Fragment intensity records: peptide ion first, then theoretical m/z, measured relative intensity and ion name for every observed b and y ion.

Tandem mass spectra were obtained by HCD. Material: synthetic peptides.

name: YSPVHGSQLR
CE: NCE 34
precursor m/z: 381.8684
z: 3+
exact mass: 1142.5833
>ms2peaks
• 560.315 1000 = y5
• 349.191 879 = y6++
• 697.374 663 = y6
• 175.119 290 = y1
• 503.294 155 = y4
• 796.442 147 = y7
• 288.203 66 = y2
• 398.725 63 = y7++
• 251.103 57 = b2
• 416.262 49 = y3
• 447.251 48 = y8++
• 490.767 16 = y9++
$$$$

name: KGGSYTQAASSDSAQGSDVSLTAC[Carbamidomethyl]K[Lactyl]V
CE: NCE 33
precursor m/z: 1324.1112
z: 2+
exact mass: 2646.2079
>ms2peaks
• 318.202 1000 = y2
• 864.421 574 = b9
• 793.384 521 = b8
• 1311.581 512 = b14
• 493.241 356 = b5
• 1153.512 341 = b12
• 951.453 333 = b10
• 722.347 263 = b7
• 1698.720 202 = b18
• 1439.640 190 = b15
• 1240.544 180 = b13
$$$$

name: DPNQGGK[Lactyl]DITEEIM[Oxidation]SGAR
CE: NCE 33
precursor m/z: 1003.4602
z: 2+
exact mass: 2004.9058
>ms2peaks
• 1009.462 1000 = y9
• 1551.732 500 = y14
• 175.119 370 = y1
• 1237.573 342 = y11
• 1122.546 319 = y10
• 390.210 296 = y4
• 213.087 278 = b2
• 1494.710 271 = y13
• 327.130 266 = b3
• 455.188 253 = b4
• 537.245 225 = y5
• 769.348 217 = b7
• 908.414 197 = y8
• 884.374 179 = b8
• 779.372 179 = y7
$$$$